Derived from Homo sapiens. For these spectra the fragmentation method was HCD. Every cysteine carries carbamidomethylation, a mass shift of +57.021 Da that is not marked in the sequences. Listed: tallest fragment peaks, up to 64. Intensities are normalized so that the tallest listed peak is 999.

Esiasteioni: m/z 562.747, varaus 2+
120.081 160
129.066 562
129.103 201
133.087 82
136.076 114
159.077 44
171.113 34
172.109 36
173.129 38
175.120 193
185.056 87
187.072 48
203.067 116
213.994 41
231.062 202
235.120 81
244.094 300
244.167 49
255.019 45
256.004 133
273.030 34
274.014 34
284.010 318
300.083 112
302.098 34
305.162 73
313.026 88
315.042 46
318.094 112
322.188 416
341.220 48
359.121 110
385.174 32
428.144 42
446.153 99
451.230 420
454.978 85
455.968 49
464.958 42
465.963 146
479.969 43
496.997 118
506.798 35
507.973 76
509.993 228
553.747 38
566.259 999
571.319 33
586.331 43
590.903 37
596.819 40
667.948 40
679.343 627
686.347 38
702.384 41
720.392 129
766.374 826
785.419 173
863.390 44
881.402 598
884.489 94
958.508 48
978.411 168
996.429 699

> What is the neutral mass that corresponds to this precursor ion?
The m/z less the proton mass (1.00728), all multiplied by 2, is 1123.479 Da.

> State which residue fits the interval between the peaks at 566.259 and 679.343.
The distance between the peaks is 113.084, which fits the residue mass of leucine or isoleucine (L/I), 113.084.

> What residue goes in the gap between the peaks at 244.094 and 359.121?
The residue mass of aspartate (D) is 115.027, which matches the gap of 115.027.

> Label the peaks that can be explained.
120.081 immonium F, 129.066 b2, 159.077 int(AD-CO), 175.120 y1, 185.056 int(DS-H2O), 187.072 int(AD), 203.067 int(DS), 231.062 int(DD), 244.094 b3, 300.083 int(DDS-H2O), 302.098 int(ADD), 305.162 y2-NH3, 318.094 int(DDS), 322.188 y2, 359.121 b4, 428.144 b5-H2O, 446.153 b5, 451.230 y3, 553.747 precursor-H2O^2, 566.259 y4, 679.343 y5, 766.374 y6, 863.390 y7-H2O, 881.402 y7, 978.411 y8-H2O, 996.429 y8

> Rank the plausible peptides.
GADDSLDEFR [high, 99%]

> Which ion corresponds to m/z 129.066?
That's b2 at m/z 129.066, in other words the first 2 residues (GA), charge 1+.

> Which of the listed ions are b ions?
b2, b3, b4 and b5.

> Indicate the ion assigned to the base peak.
For m/z 566.259, the assignment is y4: the last 4 residues (DEFR), charge 1+.